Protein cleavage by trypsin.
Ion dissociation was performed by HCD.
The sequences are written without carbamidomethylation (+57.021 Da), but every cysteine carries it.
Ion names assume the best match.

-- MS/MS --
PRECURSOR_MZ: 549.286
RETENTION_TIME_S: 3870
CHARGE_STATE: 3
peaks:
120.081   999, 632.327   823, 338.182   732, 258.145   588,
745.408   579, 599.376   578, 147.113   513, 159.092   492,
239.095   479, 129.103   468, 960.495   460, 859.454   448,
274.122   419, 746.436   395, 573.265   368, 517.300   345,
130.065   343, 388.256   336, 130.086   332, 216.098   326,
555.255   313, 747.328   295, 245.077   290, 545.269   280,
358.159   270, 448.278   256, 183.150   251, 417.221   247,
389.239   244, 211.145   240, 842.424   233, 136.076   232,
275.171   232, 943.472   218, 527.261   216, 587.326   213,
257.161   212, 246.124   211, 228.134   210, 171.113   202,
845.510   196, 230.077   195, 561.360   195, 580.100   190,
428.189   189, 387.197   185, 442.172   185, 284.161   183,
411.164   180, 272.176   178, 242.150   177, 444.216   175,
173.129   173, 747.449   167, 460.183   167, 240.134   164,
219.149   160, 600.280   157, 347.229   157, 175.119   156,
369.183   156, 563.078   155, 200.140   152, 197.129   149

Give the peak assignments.
y1 +K	147.113
y2 +Q	275.171
y3 +L	388.256
y4 +E	517.300
y5 +D	632.327
y6 +L	745.408
y7 +N	859.454
y8 +T	960.495
b2 +IG	171.113
b5 +ESW	573.265
y1-H2O	129.103
y1-NH3	130.086
y2-H2O	257.161
y2-NH3	258.145
y7-NH3	842.424
y8-NH3	943.472
b5-H2O	555.255
a5	545.269
internal-LDE	358.159
internal-GESW	460.183
Imm-W	159.092

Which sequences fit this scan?
IGESWITNLDELQK
Chance of being right: 99%
Next best: n/a
Likely co-fragmented peptide: QNNAISAVVFPIIEK [z=3] - y3 389.239, b4 428.189, y5 599.376, y7 845.510